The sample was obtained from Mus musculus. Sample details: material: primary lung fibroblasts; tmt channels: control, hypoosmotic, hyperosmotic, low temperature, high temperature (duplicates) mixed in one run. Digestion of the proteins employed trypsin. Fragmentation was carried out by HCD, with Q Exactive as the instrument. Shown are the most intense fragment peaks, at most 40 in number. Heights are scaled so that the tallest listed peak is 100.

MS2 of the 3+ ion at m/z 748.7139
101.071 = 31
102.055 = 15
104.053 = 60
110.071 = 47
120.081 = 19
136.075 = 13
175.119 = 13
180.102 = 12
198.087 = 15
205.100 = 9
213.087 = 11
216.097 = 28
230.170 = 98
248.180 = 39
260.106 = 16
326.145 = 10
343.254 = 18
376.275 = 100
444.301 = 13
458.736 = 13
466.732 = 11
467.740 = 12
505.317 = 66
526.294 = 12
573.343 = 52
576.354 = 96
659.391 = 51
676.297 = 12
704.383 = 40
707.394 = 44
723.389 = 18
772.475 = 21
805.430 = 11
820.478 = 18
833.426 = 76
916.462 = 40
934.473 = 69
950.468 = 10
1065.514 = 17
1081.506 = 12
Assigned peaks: 101.07 immonium Q, 102.06 immonium E, 104.05 immonium M, 198.09 int QS-H2O, 216.10 int QS, 230.17 intact tag, 343.25 b1, 376.28 y1, 444.30 b2, 505.32 y2, 573.34 b3, 576.35 y3, 704.38 b4, 707.39 y4, 805.43 a5, 820.48 y5, 833.43 b5, 916.46 b6-H2O, 934.47 b6, 1081.51 b7
Ranking:
1. [+229.1629]-LTEMETM[+15.9949]QSQLMAEK[+229.1629] [0.95]
Mods: a TMT 6/10/11-plex tag on the N-terminus, oxidation on M7 and a TMT 6/10/11-plex tag on K15; Elemental formula: C88[13C]8H164N20[15N]2O32S3; Calculated monoisotopic mass: 2243.1253 Da; Explained intensity: 71%; From protein: Myosin-9 (Myh9, Q8VDD5); Organism: Mus musculus; Neutral mass: 2243.120 Da; Residues whose order the peaks leave open: Q8-Q10